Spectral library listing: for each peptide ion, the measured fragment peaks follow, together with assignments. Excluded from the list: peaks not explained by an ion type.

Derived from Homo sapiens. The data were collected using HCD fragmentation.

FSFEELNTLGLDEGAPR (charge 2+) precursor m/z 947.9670
(120.081,32) "imm F"
(272.172,22) "y2"
(277.119,18) "FE internal"
(529.278,58) "y5"
(644.302,19) "y6"
(814.409,100) "y8"
(927.495,33) "y9"
(938.964,21) "precursor-H2O++"
(1028.531,31) "y10"
(1142.583,82) "y11"
(1255.675,56) "y12"
Match probability: 99%

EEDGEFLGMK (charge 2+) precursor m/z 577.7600
(120.082,22) "imm F"
(129.103,37) "y1-H2O"
(130.087,27) "y1-NH3"
(147.114,49) "y1"
(173.057,16) "DG internal"
(187.073,22) "GE internal"
(231.099,16) "a2"
(241.083,67) "b2-H2O"
(278.155,18) "y2"
(284.090,16) "EDG-H2O internal"
(302.099,31) "EDG internal"
(318.183,18) "FLG internal"
(335.176,100) "y3"
(356.112,15) "b3-H2O"
(413.132,27) "b4-H2O"
(448.261,46) "y4"
(595.330,88) "y5"
(781.399,30) "y7"
(896.422,40) "y8"
Match probability: 99%